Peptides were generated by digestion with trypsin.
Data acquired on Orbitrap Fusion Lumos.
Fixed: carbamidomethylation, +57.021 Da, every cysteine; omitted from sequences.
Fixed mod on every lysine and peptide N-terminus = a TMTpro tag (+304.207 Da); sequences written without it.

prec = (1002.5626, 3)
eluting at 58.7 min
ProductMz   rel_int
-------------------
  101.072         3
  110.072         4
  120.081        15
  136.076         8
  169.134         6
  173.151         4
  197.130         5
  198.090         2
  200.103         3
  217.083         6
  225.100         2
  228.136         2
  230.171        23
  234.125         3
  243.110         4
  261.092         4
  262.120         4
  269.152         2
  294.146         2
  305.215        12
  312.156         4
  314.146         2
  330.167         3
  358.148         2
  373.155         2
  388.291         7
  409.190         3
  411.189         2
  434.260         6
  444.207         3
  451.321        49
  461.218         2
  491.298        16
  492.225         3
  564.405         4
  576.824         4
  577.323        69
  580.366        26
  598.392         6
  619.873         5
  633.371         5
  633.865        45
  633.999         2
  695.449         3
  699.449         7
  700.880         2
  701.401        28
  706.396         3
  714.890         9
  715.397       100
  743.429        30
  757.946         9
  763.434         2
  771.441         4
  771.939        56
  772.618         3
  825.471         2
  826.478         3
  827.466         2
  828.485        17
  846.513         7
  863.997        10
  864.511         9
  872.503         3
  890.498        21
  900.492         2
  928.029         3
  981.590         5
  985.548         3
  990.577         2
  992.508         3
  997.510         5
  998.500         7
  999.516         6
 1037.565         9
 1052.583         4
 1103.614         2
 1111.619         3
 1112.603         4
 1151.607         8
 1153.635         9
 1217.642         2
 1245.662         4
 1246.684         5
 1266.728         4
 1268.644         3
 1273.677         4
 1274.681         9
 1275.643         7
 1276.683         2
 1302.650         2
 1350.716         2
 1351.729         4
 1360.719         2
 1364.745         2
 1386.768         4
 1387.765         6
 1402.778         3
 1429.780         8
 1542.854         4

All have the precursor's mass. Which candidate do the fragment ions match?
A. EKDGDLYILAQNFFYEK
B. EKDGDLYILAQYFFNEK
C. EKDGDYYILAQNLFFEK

Best fit: A
Matched b and y ions by option: 20 for A, 18 for B and 7 for C.

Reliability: 0.90
Explained peaks: b7^2 = 715.397 | b5^2 = 577.323 | b8^2 = 771.939 | y1 = 451.321 | b6^2 = 633.865 | y3 = 743.429 | y2 = 580.366 | y4 = 890.498 | b9^2 = 828.485 | b3^2 = 491.298 | F immonium = 120.081 | cleaved tag = 305.215 | b10^2 = 863.997 | b5 = 1153.635 | y5 = 1037.565 | y6 = 1151.607 | Y immonium = 136.076 | b7 = 1429.780 | b1 = 434.260 | b3 = 981.590 | QN internal = 243.110 | NF internal = 262.120 | y8 13C = 1351.729 | b6 = 1266.728 | AQ internal = 200.103 | NFF internal = 409.190 | NF-CO internal = 234.125 | b7-H2O^2 = 706.396 | Q immonium = 101.072 | b11^2 = 928.029 | y8 = 1350.716 | b8-NH3^2 = 763.434 | AQN internal = 314.146 | AQNF internal = 461.218